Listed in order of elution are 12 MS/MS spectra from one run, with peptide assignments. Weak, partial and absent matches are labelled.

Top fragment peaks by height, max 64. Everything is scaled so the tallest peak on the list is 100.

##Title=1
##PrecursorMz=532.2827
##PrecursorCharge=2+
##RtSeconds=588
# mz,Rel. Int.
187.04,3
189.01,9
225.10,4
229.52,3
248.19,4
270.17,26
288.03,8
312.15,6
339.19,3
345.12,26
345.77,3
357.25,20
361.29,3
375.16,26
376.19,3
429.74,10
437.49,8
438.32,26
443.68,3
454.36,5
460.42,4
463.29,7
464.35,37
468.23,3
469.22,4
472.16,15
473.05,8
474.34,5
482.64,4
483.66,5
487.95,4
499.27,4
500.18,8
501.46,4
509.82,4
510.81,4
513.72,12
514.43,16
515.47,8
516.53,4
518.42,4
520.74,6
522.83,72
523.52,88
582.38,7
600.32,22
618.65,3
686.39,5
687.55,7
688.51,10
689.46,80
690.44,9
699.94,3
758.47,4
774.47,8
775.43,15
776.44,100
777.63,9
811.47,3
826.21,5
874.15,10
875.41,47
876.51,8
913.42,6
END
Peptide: STVSPQPESK(+4.03)
Chance of being right: 0.99
Peak annotations: y4 = 464.35; y6 +PQ = 689.46; y6²⁺ = 345.12; y7 +S = 776.44; y8 +V = 875.41; y8²⁺ = 438.32; b2 +ST = 189.01; b4 +VS = 375.16; b5 +P = 472.16; b6 +Q = 600.32; b9 +PES = 913.42; y7-H2O = 758.47; b3-H2O = 270.17; b4-H2O = 357.25; b5-H2O = 454.36; b6-H2O = 582.38; parent-H2O²⁺ = 523.52; b4 M+1 = 376.19; y6 M+1 = 690.44; y7 M+1 = 777.63; y8 M+1 = 876.51

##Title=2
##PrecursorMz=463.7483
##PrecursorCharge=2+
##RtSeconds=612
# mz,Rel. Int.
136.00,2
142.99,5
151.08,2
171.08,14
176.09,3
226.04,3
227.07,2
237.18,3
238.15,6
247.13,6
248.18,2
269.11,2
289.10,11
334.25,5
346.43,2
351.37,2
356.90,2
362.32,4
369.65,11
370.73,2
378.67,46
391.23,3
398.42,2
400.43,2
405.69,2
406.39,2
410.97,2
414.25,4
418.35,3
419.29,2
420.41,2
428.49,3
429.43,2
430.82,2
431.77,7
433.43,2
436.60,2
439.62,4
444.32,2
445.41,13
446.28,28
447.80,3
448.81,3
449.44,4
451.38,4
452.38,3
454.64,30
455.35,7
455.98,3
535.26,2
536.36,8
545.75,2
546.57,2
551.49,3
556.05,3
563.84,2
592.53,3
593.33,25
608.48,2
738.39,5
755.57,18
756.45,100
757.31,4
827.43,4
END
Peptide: VAYGSSNPK(+4.03)
Chance of being right: 0.99
Peak annotations: y3 +NPK(+4.03) = 362.32; y4 +S = 449.44; y5 +S = 536.36; y6 +G = 593.33; y7 +Y = 756.45; y7²⁺ = 378.67; y8 +A = 827.43; y8²⁺ = 414.25; b2 +VA = 171.08; b3 +Y = 334.25; b4 +G = 391.23; y7-H2O = 738.39; y7-H2O²⁺ = 369.65; parent-H2O²⁺ = 454.64; y7 M+1 = 757.31

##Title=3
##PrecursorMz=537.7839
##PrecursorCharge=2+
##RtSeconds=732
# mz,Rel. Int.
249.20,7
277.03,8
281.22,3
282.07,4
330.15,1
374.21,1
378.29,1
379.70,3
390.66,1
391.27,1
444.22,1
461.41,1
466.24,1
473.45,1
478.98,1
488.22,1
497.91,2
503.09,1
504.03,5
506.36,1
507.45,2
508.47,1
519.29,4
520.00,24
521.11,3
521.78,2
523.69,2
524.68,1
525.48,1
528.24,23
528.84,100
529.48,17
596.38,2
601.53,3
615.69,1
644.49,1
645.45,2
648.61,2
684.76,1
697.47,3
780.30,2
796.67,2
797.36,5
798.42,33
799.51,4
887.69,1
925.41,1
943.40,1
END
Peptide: unknown

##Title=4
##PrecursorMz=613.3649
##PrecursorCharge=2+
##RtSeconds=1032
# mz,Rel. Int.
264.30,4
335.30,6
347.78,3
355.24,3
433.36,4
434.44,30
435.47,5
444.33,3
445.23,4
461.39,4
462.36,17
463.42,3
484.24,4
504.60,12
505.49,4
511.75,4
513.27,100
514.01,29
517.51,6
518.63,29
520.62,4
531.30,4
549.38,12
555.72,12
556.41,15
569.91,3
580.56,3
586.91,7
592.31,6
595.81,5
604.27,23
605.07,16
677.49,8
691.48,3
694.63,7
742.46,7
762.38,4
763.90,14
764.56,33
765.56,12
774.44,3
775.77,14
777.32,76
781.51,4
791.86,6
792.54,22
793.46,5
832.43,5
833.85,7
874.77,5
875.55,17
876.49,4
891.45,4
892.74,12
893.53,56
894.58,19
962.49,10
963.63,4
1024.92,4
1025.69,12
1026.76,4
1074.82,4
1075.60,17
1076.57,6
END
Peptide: SLK(+4.03)ESQDVAIK(+4.03)
Chance of being right: 0.99
Peak annotations: y2 +IK(+4.03) = 264.30; y3 +A = 335.30; y4 +V = 434.44; y7 +SQD = 764.56; y8 +E = 893.53; y9 +K(+4.03) = 1025.69; y9²⁺ = 513.27; y10²⁺ +L = 569.91; b4 = 462.36; b7 +SQD = 792.54; b8 +V = 891.45; b9 +A = 962.49; b10 +I = 1075.60; y8-H2O = 875.55; y9-H2O²⁺ = 504.60; b4-H2O = 444.33; b4-NH3 = 445.23; b7-H2O = 774.44; y5 or b5 = 549.38; y6 or b6 = 677.49; parent-H2O²⁺ = 604.27; y4 M+1 = 435.47; b4 M+1 = 463.42; y7 M+1 = 765.56; b7 M+1 = 793.46; y8 M+1 = 894.58; b9 M+1 = 963.63; y9 M+1 = 1026.76; b10 M+1 = 1076.57

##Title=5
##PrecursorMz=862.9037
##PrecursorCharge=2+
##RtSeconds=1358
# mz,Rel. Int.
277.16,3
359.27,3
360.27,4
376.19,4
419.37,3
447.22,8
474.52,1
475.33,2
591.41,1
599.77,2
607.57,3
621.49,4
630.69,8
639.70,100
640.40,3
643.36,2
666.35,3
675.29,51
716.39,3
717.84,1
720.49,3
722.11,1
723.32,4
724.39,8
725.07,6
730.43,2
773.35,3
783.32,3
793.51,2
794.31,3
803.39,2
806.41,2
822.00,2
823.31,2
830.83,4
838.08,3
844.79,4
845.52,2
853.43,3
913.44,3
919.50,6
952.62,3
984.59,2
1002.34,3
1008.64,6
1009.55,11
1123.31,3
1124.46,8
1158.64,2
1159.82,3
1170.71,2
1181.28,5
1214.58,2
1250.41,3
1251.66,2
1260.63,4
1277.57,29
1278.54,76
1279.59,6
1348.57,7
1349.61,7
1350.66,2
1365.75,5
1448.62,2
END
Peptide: unidentified

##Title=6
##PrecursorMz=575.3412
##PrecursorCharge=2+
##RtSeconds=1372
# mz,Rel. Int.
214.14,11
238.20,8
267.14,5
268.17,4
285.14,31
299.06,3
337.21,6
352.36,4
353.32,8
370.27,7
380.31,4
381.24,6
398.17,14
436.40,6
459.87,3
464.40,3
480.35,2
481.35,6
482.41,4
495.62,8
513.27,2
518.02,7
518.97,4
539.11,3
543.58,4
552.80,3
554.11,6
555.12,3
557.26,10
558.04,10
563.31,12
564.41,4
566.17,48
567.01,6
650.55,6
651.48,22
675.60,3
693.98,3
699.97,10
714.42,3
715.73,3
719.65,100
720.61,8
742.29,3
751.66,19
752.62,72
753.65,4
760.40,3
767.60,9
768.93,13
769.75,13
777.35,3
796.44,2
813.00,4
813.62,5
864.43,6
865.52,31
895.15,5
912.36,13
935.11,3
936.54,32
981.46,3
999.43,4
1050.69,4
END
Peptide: VNAITSQVVSK(+4.03)
Chance of being right: 0.99
Peak annotations: y2 +SK(+4.03) = 238.20; y3 +V = 337.21; y4 +V = 436.40; y6 +SQ = 651.48; y7 +T = 752.62; y8 +I = 865.52; y9 +A = 936.54; y10 +N = 1050.69; b2 +VN = 214.14; b3 +A = 285.14; b4 +I = 398.17; b7 +TSQ = 714.42; b9 +VV = 912.36; b3-H2O = 267.14; b4-H2O = 380.31; b4-NH3 = 381.24; b5-H2O = 481.35; b8-NH3 = 796.44; b10-H2O = 981.46; a4 = 370.27; parent-H2O²⁺ = 566.17; y7 M+1 = 753.65

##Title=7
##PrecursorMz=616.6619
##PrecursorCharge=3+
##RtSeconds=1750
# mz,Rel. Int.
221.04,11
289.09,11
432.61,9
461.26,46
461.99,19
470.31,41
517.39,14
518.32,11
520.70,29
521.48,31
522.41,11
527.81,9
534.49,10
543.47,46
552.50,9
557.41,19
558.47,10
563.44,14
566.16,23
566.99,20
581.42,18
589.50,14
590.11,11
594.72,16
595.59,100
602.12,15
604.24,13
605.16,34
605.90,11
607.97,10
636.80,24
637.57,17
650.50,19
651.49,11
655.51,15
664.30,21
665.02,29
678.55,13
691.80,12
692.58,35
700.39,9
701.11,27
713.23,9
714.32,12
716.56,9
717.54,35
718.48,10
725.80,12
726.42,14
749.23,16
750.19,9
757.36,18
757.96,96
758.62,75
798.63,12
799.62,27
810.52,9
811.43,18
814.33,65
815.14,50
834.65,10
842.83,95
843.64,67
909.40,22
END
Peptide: YGLNQM(+15.99)ADEK(+4.03)ESLVVK(+4.03)
Chance of being right: 0.99
Peak annotations: y6 = 678.55; y7 +K(+4.03) = 810.52; y8²⁺ +E = 470.31; y9²⁺ +D = 527.81; y10²⁺ +A = 563.44; y11²⁺ +M(+15.99) = 636.80; y12²⁺ +Q = 701.11; y13²⁺ +N = 757.96; y14²⁺ +L = 814.33; y14³⁺ = 543.47; y15²⁺ +G = 842.83; b2 +YG = 221.04; b8 = 909.40; b11²⁺ +EK(+4.03)E = 650.50

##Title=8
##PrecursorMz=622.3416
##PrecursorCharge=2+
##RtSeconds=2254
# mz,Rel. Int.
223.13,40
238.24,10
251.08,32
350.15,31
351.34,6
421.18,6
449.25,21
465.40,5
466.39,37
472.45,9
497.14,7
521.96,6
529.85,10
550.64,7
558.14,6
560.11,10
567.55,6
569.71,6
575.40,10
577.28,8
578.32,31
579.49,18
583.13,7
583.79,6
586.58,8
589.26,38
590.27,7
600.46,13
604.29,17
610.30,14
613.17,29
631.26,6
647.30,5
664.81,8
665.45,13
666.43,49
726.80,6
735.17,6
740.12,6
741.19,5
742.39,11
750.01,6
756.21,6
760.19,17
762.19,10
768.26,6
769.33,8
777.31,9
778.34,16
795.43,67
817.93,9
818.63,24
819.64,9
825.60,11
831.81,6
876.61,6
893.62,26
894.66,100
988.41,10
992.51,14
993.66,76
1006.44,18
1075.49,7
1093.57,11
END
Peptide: SYVVESLDISK(+4.03)
Chance of being right: 0.99
Peak annotations: y2 +SK(+4.03) = 238.24; y4 +DI = 466.39; y6 +SL = 666.43; y7 +E = 795.43; y8 +V = 894.66; y9 +V = 993.66; b2 +SY = 251.08; b3 +V = 350.15; b4 +V = 449.25; b5 +E = 578.32; b6 +S = 665.45; b7 +L = 778.34; b8 +D = 893.62; b9 +I = 1006.44; b10 +S = 1093.57; y8-H2O = 876.61; b6-H2O = 647.30; b9-H2O = 988.41; b10-H2O = 1075.49; a2 = 223.13; a4 = 421.18; parent-H2O²⁺ = 613.17

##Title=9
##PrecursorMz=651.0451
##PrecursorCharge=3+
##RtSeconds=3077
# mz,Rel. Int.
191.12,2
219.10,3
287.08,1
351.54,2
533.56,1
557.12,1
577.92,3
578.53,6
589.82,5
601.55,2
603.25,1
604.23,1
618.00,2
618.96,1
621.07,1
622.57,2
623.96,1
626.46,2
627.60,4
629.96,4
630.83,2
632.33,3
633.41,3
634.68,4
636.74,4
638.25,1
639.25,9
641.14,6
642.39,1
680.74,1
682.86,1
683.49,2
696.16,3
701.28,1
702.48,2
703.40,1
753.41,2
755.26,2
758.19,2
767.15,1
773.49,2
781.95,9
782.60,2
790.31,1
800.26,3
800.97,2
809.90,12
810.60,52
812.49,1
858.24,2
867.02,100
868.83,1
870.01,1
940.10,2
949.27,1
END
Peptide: AFLGGDIVPK(+4.03)PVDLM(+15.99)LNK(+4.03)
Chance of being right: 0.98
Peak annotations: y10²⁺ = 589.82; y11²⁺ +V = 639.25; y12²⁺ +I = 696.16; y14²⁺ +GD = 781.95; y15²⁺ +G = 810.60; y16²⁺ +L = 867.02; y16³⁺ = 578.53; y17³⁺ +F = 627.60; b2 +AF = 219.10; b8 = 773.49

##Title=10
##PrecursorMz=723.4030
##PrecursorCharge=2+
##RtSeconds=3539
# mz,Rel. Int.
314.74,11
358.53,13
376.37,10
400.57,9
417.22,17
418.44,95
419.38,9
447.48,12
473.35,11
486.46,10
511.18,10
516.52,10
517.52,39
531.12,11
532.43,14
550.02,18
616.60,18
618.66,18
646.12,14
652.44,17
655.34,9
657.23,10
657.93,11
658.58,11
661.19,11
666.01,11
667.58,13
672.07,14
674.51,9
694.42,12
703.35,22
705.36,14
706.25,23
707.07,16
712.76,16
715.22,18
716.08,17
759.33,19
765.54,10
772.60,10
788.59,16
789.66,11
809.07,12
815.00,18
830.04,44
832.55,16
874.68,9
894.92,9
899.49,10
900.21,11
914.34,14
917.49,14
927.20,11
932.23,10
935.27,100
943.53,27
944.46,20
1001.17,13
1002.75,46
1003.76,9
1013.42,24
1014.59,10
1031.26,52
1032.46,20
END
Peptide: K(+4.03)PETGLLSNSFSR(+6.02)
Chance of being right: 0.50
Peak annotations: y6 = 703.35; b5 = 517.52; b10 = 1031.26; b10 M+1 = 1032.46

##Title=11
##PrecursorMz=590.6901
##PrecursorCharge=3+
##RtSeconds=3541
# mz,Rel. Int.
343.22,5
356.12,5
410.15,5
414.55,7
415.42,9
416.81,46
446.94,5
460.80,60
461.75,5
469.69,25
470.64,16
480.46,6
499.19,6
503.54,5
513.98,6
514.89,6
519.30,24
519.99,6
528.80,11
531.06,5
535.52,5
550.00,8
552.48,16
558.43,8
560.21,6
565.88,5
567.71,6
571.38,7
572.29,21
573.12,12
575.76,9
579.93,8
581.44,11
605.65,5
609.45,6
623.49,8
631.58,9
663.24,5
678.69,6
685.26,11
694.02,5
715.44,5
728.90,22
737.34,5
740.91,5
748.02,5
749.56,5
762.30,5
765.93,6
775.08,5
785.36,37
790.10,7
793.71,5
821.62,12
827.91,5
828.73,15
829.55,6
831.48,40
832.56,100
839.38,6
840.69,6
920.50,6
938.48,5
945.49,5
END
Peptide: TVLPLVESVPEASILAK(+4.03)
Chance of being right: 0.85
Peak annotations: y5 = 535.52; y8 +PEA = 832.56; y8²⁺ = 416.81; y14²⁺ = 728.90; y15²⁺ +L = 785.36; b6 = 623.49; b8 +ES = 839.38; b9 +V = 938.48; b9²⁺ = 469.69; b9-H2O²⁺ = 460.80

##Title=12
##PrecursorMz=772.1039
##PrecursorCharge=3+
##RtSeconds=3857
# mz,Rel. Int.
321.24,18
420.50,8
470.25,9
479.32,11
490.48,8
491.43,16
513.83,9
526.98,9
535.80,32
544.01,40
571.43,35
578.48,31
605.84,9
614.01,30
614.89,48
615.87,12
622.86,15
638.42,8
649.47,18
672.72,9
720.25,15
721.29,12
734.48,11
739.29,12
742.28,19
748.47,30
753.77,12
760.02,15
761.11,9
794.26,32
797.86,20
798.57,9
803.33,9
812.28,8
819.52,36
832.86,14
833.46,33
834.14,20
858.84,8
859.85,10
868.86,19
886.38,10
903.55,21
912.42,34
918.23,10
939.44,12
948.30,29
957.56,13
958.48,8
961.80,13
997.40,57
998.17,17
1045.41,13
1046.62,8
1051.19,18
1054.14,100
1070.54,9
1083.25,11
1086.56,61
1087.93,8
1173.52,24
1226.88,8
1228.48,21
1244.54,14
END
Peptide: M(+15.99)GSK(+4.03)DALAYLASPAVVAASAVLGK(+4.03)
Chance of being right: 0.99
Peak annotations: y3 +LGK(+4.03) = 321.24; y5 +AV = 491.43; y6 +S = 578.48; y7 +A = 649.47; y8 +A = 720.25; y9 +V = 819.52; y12 +PAV = 1086.56; y12²⁺ = 544.01; y13 +S = 1173.52; y14 +A = 1244.54; y14²⁺ = 622.86; b8 = 794.26; b9 +Y = 957.56; b9²⁺ = 479.32; b10 +L = 1070.54; b10²⁺ = 535.80; b11²⁺ +A = 571.43; b12 +S = 1228.48; b12²⁺ = 614.89; b15²⁺ +PAV = 748.47; b16²⁺ +V = 797.86; b17²⁺ +A = 833.46; b18²⁺ +A = 868.86; b19²⁺ +S = 912.42; b20²⁺ +A = 948.30; b21²⁺ +V = 997.40; b22²⁺ +L = 1054.14; b12-H2O²⁺ = 605.84; b19-H2O²⁺ = 903.55; b9 M+1 = 958.48

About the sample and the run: The sample under study is from Saccharomyces cerevisiae. The sample: material: whole cells; medium: SD medium pH 4.0 with arginine and lysine; time: 1 h; extract: SDS-PAGE gel slice, trypsin digest; silac mix: light untreated control and heavy 1 mM NaNO2. The sample was digested using trypsin. Fragmentation was carried out by CID, with LTQ Orbitrap as the instrument. MS2 resolution: low (0.5 m/z tolerance).